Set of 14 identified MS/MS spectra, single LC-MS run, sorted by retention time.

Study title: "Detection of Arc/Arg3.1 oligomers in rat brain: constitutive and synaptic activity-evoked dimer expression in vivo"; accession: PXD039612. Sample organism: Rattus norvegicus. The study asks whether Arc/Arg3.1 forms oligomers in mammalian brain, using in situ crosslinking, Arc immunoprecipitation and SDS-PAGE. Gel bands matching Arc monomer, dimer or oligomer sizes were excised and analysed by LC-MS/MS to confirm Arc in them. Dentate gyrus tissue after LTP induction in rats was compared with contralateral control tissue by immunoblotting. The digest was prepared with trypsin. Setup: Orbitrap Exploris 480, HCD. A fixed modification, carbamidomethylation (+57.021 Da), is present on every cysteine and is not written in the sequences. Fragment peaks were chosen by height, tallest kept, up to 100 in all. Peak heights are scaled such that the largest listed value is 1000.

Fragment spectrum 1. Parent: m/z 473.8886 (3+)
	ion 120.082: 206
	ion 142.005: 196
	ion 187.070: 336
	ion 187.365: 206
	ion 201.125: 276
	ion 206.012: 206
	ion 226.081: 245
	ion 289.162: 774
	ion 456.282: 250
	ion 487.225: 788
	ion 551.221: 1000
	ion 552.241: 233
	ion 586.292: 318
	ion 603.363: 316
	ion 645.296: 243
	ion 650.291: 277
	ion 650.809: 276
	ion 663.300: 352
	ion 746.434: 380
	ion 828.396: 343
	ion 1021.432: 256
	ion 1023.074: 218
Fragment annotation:
  187.070 b2
  289.162 y2
  487.225 y4-CH4SO
  551.221 y4
  552.241 y9-NH3^2+
  586.292 y5-CH4SO
  650.291 y5
  828.396 y7-CH4SO
  1021.432 y8
Best hit: ADIVENQVM[Oxidation]DNR
Probability correct: 90%
Other candidates: none
Elemental formula: C56H94N18O23S | Error: -1.4 ppm | Bonds covered: 5 of 11 | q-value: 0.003 | Precursor neutral mass: 1418.644 Da | Order not fixed by the main ion series: A1-D2, I3-V4, E5-Q7, M9-D10, N11-R12

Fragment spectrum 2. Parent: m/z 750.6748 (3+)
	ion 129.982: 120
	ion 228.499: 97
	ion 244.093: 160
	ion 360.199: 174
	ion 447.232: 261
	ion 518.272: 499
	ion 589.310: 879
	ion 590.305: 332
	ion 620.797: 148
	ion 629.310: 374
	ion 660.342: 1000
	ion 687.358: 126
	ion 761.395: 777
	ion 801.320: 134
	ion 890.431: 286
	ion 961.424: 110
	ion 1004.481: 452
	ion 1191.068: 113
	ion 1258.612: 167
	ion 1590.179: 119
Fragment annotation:
  244.093 int NE
  360.199 y3
  447.232 y4
  518.272 y5
  589.310 y6
  620.797 y13-NH3^2+
  629.310 y13^2+
  660.342 y7
  761.395 y8
  801.320 b8-H2O
  890.431 y9
  1004.481 y10
Best hit: ASVDSETESSPGVNETAAASGQR
Probability correct: 90%
Other candidates: none
Elemental formula: C88H144N28O41 | Error: -0.8 ppm | Bonds covered: 9 of 22 | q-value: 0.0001 | Precursor neutral mass: 2249.003 Da | Order not fixed by the main ion series: A1-S10, P11-V13, G21-R23

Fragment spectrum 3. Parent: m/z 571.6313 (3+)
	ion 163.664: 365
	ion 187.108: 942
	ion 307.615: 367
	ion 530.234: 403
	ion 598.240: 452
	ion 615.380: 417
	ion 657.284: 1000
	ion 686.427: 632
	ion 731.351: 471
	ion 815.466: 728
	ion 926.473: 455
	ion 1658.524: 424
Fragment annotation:
  615.380 y5
  657.284 b6
  686.427 y6
  815.466 y7
Best hit: SKNPDDLQEANQLIK
Probability correct: 90%
Other candidates: none
Elemental formula: C72H121N21O27 | Error: -1.2 ppm | Bonds covered: 4 of 14 | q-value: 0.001 | Precursor neutral mass: 1711.872 Da | Order not fixed by the main ion series: S1-D6, L7-Q8, N11-K15

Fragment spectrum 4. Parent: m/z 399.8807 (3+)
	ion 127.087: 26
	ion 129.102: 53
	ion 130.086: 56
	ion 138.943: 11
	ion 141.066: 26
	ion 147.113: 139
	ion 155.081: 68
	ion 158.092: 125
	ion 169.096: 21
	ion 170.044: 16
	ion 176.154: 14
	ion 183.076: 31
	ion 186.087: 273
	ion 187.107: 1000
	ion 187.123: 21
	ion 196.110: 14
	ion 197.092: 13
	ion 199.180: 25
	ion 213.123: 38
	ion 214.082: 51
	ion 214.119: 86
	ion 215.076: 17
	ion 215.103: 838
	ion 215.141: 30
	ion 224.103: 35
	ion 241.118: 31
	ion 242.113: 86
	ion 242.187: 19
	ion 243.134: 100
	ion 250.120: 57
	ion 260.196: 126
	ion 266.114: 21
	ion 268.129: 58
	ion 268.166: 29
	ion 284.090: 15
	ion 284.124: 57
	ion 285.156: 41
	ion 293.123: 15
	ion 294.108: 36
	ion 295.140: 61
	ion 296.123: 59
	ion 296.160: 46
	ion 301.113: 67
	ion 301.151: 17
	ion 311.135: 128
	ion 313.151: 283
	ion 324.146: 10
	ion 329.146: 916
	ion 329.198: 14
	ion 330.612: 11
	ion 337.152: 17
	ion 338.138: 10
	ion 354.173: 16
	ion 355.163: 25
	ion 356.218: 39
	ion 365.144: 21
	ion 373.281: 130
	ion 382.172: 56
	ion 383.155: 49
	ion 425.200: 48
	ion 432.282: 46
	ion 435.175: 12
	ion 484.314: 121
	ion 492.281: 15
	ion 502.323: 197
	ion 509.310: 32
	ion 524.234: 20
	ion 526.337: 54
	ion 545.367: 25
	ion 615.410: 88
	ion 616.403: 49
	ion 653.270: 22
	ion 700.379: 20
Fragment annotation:
  129.102 y1-H2O
  130.086 y1-NH3
  147.113 y1
  242.187 y2-H2O
  260.196 y2
  324.146 b2
  329.198 y6-NH3^2+
  425.200 a3
  432.282 y4
  435.175 b3-H2O
  545.367 y5
  653.270 b5
Best hit: HWEAELATLK
Probability correct: 90%
Other candidates: none
Elemental formula: C55H84N14O16 | Error: +1.1 ppm | Bonds covered: 5 of 9 | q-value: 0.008 | Precursor neutral mass: 1196.620 Da | Order not fixed by the main ion series: H1-W2, E3-E5, A7-T8

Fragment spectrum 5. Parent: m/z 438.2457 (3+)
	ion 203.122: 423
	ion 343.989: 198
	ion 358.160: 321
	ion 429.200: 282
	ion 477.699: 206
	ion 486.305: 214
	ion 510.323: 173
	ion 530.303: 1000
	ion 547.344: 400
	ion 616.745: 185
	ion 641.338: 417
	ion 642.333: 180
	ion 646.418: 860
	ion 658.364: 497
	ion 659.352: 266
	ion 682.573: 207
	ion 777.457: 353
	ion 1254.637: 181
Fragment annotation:
  358.160 b3
  429.200 int EDLA
  530.303 y4
  641.338 y5-NH3
  658.364 y5
Best hit: IEDLALQNQIR
Probability correct: 90%
Other candidates: none
Elemental formula: C56H97N17O19 | Error: +0.5 ppm | Bonds covered: 3 of 10 | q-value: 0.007 | Precursor neutral mass: 1311.715 Da | Order not fixed by the main ion series: I1-D3, L4-L6, N8-R11

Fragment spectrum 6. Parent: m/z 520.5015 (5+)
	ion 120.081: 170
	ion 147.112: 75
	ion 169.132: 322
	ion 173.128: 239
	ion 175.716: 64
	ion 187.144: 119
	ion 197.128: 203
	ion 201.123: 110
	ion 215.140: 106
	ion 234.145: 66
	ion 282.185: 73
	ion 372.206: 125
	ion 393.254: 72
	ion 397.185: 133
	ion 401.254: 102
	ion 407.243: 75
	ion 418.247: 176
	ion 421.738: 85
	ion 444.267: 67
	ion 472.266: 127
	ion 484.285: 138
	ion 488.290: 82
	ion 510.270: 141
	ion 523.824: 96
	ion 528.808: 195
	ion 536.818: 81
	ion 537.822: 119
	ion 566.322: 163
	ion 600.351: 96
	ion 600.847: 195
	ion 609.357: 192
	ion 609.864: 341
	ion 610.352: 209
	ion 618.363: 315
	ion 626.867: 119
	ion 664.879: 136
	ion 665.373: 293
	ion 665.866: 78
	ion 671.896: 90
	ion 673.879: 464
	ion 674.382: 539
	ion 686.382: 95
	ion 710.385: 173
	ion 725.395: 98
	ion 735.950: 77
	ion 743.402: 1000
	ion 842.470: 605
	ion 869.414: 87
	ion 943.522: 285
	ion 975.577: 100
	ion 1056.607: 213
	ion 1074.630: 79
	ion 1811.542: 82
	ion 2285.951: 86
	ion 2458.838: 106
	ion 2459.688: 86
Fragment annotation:
  120.081 imm F
  147.112 y1
  169.132 int PV-CO
  173.128 int TV-CO
  187.144 int LT-CO
  197.128 int PV
  201.123 int TV
  215.140 int LT
  234.145 y2
  372.206 y7^2+
  397.185 int GTTH
  418.247 y12^3+
  421.738 y8^2+
  444.267 b8-NH3^2+
  472.266 y9^2+
  484.285 y4
  488.290 b9^2+
  528.808 y10^2+
  537.822 b10^2+
  600.847 b12-H2O^2+
  609.864 b12^2+
  618.363 y12-NH3^2+
  626.867 y12^2+
  664.879 b13-H2O^2+
  665.373 b13-NH3^2+
  673.879 b13^2+
  674.382 b13^2+ M+1
  686.382 y6
  725.395 y7-H2O
  743.402 y7
  842.470 y8
  943.522 y9
  975.577 b9
  1056.607 y10
  1074.630 b10
Best hit: FPAIHKPIAVGSQPVLTVGTTHISK
Probability correct: 99%
Other candidates: none
Elemental formula: C120H196N32O32 | Error: +0.7 ppm | Bonds covered: 12 of 24 | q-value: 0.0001 | Precursor neutral mass: 2597.471 Da | Order not fixed by the main ion series: F1-A9, G11-S12, P14-V15, H22-I23

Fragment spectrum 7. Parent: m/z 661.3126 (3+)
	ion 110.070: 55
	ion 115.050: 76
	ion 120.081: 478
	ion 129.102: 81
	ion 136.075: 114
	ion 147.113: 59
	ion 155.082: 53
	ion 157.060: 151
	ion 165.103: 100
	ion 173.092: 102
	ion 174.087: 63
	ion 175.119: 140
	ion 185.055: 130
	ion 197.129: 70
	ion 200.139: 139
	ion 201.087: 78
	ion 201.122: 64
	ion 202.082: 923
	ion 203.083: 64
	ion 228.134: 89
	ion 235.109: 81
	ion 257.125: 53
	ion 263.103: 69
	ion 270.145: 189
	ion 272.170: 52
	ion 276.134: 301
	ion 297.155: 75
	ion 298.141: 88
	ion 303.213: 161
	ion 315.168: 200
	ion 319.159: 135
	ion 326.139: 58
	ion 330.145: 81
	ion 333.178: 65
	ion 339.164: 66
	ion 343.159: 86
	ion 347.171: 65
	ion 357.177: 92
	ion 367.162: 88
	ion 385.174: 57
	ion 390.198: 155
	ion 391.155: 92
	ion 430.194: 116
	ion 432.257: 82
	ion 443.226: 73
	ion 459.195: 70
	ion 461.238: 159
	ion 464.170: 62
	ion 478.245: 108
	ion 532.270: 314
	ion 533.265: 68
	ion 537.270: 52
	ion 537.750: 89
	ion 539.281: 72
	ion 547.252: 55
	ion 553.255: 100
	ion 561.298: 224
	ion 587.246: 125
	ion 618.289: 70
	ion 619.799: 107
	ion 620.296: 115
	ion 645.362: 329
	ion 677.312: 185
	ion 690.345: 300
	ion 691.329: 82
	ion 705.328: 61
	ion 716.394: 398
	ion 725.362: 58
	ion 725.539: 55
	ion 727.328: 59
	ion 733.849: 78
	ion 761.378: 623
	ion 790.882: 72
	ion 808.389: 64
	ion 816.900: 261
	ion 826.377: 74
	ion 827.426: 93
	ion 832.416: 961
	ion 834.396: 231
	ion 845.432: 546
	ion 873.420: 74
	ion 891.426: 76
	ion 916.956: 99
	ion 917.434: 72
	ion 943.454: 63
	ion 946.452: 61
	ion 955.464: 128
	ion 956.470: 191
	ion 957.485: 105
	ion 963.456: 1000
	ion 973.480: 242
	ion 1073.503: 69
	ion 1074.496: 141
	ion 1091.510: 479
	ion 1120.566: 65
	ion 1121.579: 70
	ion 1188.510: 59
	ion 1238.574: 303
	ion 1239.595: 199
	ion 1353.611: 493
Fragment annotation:
  120.081 imm F
  174.087 a2
  175.119 y1
  185.055 b2-NH3
  200.139 int NL-CO
  201.122 int LS
  202.082 b2
  203.083 int MA
  228.134 int NL
  235.109 int DF-CO
  263.103 int DF
  276.134 int FQ
  297.155 b3-H2O
  298.141 b3-NH3
  303.213 y2
  315.168 b3
  343.159 int NID
  385.174 b4-NH3
  430.194 int SNID
  432.257 y3
  537.750 y9-NH3^2+
  561.298 y4
  619.799 y10^2+
  620.296 y10^2+ M+1
  677.312 y11^2+
  690.345 y5
  727.328 b7-NH3
  733.849 y12^2+
  761.378 y6
  790.882 y13^2+
  832.416 y7
  834.396 y14^2+
  873.420 b8-H2O
  891.426 b8
  963.456 y8
  1073.503 y9-H2O
  1074.496 y9-NH3
  1091.510 y9
  1238.574 y10
  1353.611 y11
Best hit: SNLSNIDFQMAAEEEKR
Probability correct: 99%
Other candidates: none
Elemental formula: C82H132N24O31S | Error: -2.6 ppm | Bonds covered: 15 of 16 | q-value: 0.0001 | Precursor neutral mass: 1980.916 Da | Order not fixed by the main ion series: S1-N2
Probable second peptide in the scan: EAFQEALAAAGDK, 2+, precursor 660.82. Ions: y1 147.113, b2 201.087, y3 319.159, y4 390.198, y5 461.238, y6 532.270, y8 716.394, y9 845.432, y11 1120.566

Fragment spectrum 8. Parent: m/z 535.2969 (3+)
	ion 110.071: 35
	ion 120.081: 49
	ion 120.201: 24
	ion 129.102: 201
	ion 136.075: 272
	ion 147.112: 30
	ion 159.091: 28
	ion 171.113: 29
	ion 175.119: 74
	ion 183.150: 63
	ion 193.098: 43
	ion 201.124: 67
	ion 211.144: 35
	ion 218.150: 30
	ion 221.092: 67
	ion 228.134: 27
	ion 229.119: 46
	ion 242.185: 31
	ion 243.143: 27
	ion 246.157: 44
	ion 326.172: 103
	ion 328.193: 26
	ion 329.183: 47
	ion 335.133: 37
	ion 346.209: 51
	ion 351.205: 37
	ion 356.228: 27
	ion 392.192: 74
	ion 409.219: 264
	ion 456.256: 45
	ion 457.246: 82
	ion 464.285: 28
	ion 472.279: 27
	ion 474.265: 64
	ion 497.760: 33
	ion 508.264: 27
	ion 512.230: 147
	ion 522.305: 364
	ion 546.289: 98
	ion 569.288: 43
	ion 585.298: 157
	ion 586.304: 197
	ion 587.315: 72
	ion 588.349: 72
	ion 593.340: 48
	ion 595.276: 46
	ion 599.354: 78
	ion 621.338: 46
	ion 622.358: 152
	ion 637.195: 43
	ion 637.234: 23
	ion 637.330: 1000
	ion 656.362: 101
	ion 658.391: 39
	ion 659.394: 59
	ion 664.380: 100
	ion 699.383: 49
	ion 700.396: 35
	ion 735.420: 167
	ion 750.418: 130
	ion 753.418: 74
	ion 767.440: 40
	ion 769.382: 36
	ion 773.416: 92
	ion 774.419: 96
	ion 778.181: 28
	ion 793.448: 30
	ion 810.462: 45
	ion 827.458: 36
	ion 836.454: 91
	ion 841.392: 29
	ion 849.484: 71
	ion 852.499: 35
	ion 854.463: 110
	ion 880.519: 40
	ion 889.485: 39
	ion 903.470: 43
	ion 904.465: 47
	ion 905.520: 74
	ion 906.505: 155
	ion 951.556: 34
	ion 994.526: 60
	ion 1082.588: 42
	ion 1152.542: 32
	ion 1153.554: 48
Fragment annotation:
  136.075 imm Y
  175.119 y1
  218.150 b4-NH3^2+
  242.185 b2
  246.157 y2
  326.172 int PID
  392.192 y3-NH3
  409.219 y3
  522.305 y4
  637.330 y5
  750.418 y6
  753.418 b7
  836.454 b8-H2O
  854.463 b8
  1082.588 b10
  1152.542 y10
Best hit: LKPIDADTIDIYAR
Probability correct: 99%
Other candidates: none
Elemental formula: C72H118N18O23 | Error: +4.5 ppm | Bonds covered: 9 of 13 | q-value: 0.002 | Precursor neutral mass: 1602.869 Da | Order not fixed by the main ion series: L1-K2, P3-I4, D5-D7
Probable second peptide in the scan: NKLNDLEDALQQAK, 3+, precursor 533.95. Ions: y1 147.112, y3 346.209, b3 356.228, y4 474.265, b5 585.298, y6 658.391, y7 773.416

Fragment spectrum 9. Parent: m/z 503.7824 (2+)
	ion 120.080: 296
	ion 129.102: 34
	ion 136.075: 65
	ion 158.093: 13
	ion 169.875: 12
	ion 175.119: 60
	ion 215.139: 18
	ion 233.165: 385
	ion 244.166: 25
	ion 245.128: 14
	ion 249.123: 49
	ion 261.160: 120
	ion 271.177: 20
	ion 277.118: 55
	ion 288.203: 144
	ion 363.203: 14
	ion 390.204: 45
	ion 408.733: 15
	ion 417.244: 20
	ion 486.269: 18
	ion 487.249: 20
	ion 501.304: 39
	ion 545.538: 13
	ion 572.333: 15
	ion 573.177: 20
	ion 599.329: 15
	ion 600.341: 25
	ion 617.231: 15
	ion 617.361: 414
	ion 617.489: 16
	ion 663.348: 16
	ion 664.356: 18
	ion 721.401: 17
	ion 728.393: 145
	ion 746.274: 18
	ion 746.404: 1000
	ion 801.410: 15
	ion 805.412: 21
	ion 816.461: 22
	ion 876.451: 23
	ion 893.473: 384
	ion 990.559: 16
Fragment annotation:
  120.080 imm F
  158.093 y1-NH3
  175.119 y1
  233.165 a2
  249.123 int FE-CO
  261.160 b2
  271.177 y2-NH3
  277.118 int FE
  288.203 y2
  390.204 b3
  417.244 y3
  486.269 y4-H2O
  487.249 y4-NH3
  617.361 y5
  728.393 y6-H2O
  746.404 y6
  876.451 y7-NH3
  893.473 y7
Best hit: LFELSELR
Probability correct: 99%
Other candidates: none
Elemental formula: C46H75N11O14 | Error: +0.7 ppm | Bonds covered: 6 of 7 | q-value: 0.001 | Precursor neutral mass: 1005.550 Da | Order not fixed by the main ion series: L4-S5

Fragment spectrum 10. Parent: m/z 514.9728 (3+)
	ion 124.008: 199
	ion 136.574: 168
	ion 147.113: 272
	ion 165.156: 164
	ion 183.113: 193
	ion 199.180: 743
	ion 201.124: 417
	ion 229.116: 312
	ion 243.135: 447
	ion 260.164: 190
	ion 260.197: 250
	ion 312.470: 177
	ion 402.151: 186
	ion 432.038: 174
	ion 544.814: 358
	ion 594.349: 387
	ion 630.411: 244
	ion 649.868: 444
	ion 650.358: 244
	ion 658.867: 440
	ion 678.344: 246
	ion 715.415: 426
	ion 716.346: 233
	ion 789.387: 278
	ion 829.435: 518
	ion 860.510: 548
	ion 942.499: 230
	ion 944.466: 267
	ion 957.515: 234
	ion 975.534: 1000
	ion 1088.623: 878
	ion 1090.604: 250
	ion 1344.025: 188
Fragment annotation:
  147.113 y1
  199.180 a2
  243.135 int LE
  260.197 y2
  544.814 y9^2+
  594.349 y10^2+
  630.411 y5
  649.868 y11-H2O^2+
  650.358 y11-NH3^2+
  658.867 y11^2+
  715.415 y12^2+
  860.510 y7
  957.515 y8-H2O
  975.534 y8
  1088.623 y9
Best hit: LLEVLDTEKELLK
Probability correct: 99%
Other candidates: none
Elemental formula: C70H123N15O23 | Error: +3.2 ppm | Bonds covered: 9 of 12 | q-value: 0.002 | Precursor neutral mass: 1541.897 Da | Order not fixed by the main ion series: T7-E8, K9-L11

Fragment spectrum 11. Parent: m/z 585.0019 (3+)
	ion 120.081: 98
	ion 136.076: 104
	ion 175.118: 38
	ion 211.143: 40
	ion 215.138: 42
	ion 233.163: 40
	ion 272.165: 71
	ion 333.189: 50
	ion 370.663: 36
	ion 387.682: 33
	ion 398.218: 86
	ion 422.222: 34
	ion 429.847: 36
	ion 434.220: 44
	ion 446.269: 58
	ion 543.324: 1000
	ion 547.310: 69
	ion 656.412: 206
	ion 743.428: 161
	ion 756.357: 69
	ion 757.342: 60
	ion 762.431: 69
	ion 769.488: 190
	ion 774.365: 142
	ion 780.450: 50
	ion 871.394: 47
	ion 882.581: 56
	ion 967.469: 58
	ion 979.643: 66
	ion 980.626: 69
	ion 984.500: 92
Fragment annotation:
  175.118 y1
  211.143 int PL
  215.138 b2
  272.165 y5^2+
  333.189 y3
  446.269 y4
  543.324 y5
  656.412 y6
  756.357 b7-H2O
  757.342 b7-NH3
  769.488 y7
  774.365 b7
  882.581 y8
  967.469 b9-NH3
  979.643 y9
  984.500 b9
Best hit: LTEQSNTPLLLPLSAR
Probability correct: 99%
Other candidates: none
Elemental formula: C77H133N21O25 | Error: +3.3 ppm | Bonds covered: 9 of 15 | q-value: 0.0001 | Precursor neutral mass: 1751.984 Da | Order not fixed by the main ion series: L1-T2, E3-T7, S14-A15

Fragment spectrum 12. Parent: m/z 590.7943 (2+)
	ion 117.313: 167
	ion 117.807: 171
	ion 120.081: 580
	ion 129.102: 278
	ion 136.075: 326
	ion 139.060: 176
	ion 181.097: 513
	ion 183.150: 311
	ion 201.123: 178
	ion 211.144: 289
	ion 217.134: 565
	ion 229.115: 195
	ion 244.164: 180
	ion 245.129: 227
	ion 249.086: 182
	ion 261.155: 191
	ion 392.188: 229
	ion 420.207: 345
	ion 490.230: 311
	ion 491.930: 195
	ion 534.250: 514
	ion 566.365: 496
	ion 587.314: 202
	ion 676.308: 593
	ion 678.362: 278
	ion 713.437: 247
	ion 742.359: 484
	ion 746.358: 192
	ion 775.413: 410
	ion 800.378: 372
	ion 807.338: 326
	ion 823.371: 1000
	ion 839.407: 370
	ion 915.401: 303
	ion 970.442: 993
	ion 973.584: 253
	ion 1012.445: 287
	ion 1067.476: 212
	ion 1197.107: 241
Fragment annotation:
  120.081 imm F
  129.102 y1-H2O
  183.150 a2
  211.144 b2
  261.155 y2
  490.230 y4
  534.250 y8^2+
  676.308 y5
  823.371 y6
  970.442 y7
Best hit: LPFFWNDNK
Probability correct: 99%
Other candidates: none
Elemental formula: C58H77N13O14 | Error: +2.3 ppm | Bonds covered: 6 of 8 | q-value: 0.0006 | Precursor neutral mass: 1179.574 Da | Order not fixed by the main ion series: N6-D7, N8-K9

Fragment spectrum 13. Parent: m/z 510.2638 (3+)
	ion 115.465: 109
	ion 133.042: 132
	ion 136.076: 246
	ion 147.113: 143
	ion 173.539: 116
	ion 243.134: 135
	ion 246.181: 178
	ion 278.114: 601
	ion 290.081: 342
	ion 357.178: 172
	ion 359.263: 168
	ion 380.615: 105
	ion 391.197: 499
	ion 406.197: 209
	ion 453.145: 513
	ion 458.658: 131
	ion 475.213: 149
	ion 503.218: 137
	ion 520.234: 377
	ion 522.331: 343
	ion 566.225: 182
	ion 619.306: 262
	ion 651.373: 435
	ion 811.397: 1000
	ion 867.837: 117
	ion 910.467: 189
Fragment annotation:
  133.042 imm C(cam)
  136.076 imm Y
  147.113 y1
  243.134 int IE
  246.181 y2
  278.114 b2
  290.081 int CE
  357.178 int NIE
  359.263 y3
  391.197 b3
  406.197 y6^2+
  453.145 int CEY
  503.218 b4-NH3
  520.234 b4
  522.331 y4
  566.225 int CEYI
  619.306 b5
  651.373 y5
  811.397 y6
  910.467 y7
Best hit: YNIEVVCEYIVK
Probability correct: 99%
Other candidates: none
Elemental formula: C70H109N15O21S | Error: +3.4 ppm | Bonds covered: 10 of 11 | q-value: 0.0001 | Precursor neutral mass: 1527.770 Da | Order not fixed by the main ion series: Y1-N2

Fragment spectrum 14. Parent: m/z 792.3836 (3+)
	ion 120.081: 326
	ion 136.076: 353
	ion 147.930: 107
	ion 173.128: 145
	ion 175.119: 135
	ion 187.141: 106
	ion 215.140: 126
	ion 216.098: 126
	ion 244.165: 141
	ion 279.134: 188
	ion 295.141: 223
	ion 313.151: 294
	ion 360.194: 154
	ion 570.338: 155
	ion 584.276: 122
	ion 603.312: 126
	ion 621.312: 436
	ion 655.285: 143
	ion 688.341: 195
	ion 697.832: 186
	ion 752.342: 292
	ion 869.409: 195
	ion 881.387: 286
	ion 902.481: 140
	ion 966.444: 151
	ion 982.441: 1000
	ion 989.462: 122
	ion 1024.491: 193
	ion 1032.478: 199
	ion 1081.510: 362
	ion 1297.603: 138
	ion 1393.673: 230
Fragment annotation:
  120.081 imm F
  136.076 imm Y
  175.119 y1
  216.098 int SQ
  295.141 int PSQ-H2O
  313.151 int PSQ
  360.194 b3
  621.312 y5
  688.341 b7-H2O
  752.342 y6
  869.409 b8
  881.387 y7
  982.441 y8
  1081.510 y9
  1393.673 y12
Best hit: VLM[Oxidation]ASTSYLPSQVTEMFNQGR
Probability correct: 90%
Other candidates: none
Elemental formula: C102H163N27O34S2 | Error: -0.3 ppm | Bonds covered: 9 of 20 | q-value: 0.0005 | Precursor neutral mass: 2374.129 Da | Order not fixed by the main ion series: V1-M3, A4-Y8, P10-Q12, F17-G20